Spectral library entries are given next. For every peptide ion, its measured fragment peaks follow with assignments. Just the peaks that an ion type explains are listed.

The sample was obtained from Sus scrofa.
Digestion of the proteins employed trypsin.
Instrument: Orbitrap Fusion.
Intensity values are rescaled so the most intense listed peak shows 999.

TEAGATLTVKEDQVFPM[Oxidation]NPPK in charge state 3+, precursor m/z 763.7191
203.102	833	a2
231.097	770	b2
302.136	211	b3
341.219	452	y3
350.179	97	y6^2+
412.183	113	b5-H2O
455.265	91	y4
600.298	130	b12-NH3^2+
635.352	201	y6-CH4SO
699.352	839	y6
723.359	102	y12^2+
782.423	107	y7-CH4SO
823.420	169	y14^2+
823.917	222	y14^2+ iso1
846.421	544	y7
879.958	168	y15^2+
930.482	275	y16^2+
930.985	372	y16^2+ iso1
945.484	143	y8
962.511	110	y18-CH4SO^2+
994.513	335	y18^2+
998.031	152	y19-CH4SO^2+
998.532	281	y19-CH4SO^2+ iso1
1021.033	97	y19-H2O^2+
1021.524	152	y19-NH3^2+
1030.031	675	y19^2+
1030.532	999	y19^2+ iso1
1073.546	125	y9
1188.566	108	y10
1317.612	156	y11
1445.700	143	y12
1446.707	155	y12 iso1
Assignment confidence: 99%

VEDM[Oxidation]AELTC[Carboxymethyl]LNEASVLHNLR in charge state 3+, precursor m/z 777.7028
175.118	282	y1
201.123	808	a2
229.118	458	b2
263.070	241	internal DM[Oxidation]
334.106	220	internal DM[Oxidation]A
344.143	304	b3
463.150	353	internal EDM[Oxidation]A
539.305	448	y4
652.392	778	y5
713.858	394	y12^2+
751.454	256	y6
756.375	265	precursor-CH4SO^3+
764.386	999	y13^2+
820.927	986	y14^2+
838.492	736	y7
876.943	283	y15-NH3^2+
885.447	796	y15^2+
909.525	736	y8
920.962	664	y16^2+
921.464	927	y16^2+ iso1
994.490	263	y17^2+
1038.581	311	y9
1051.997	511	y18^2+
1052.499	774	y18^2+ iso1
1152.606	566	y10
1527.779	214	y13
Assignment confidence: 99%

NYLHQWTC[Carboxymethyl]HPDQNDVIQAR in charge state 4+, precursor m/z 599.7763
175.119	84	y1
244.153	44	y4^2+
246.156	69	y2
250.119	150	a2
251.151	57	internal LH
357.188	54	y3-NH3
374.215	457	y3
487.299	999	y4
528.257	48	b4
570.217	110	internal PDQND
586.368	210	y5
656.318	51	b5
701.392	58	y6
782.819	49	b12-NH3^2+
791.331	126	b12^2+
848.356	76	b13^2+
897.354	155	b14-NH3^2+
905.867	527	b14^2+
926.421	41	b7-NH3
946.887	41	b15-NH3^2+
955.402	49	b15^2+
1241.517	95	b9
Assignment confidence: 99%

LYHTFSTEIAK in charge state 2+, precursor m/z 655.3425
129.101	110	y1-H2O
130.085	69	y1-NH3
136.075	112	imm Y
147.112	134	y1
218.149	169	y2
239.113	90	internal HT
249.159	159	a2
301.128	69	internal YH
331.234	68	y3
396.203	77	b3-H2O
414.214	329	b3
508.264	642	y9-H2O^2+
515.261	79	b4
517.270	999	y9^2+
589.796	99	y10-H2O^2+
590.298	100	y10-H2O^2+ iso1
598.802	179	y10^2+
646.338	277	precursor-H2O^2+
648.360	82	y6
795.427	306	y7
878.468	44	y8-H2O
896.474	599	y8
961.449	64	b8-H2O
979.451	111	b8
1033.533	227	y9
1092.540	50	b9
Assignment confidence: 99%

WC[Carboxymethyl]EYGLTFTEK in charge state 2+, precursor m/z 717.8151
129.102	160	y1-H2O
136.075	211	imm Y
147.112	142	y1
159.091	773	imm W
215.140	91	internal LT
320.106	418	a2
348.101	323	b2
377.206	185	y3
477.146	182	b3
524.274	236	y4
625.322	344	y5
709.311	120	precursor-NH3^2+
738.406	178	y6
777.423	119	y7-H2O
795.426	901	y7
958.487	882	y8
1069.514	200	y9-H2O
1087.531	999	y9
1248.547	644	y10
Assignment confidence: 99%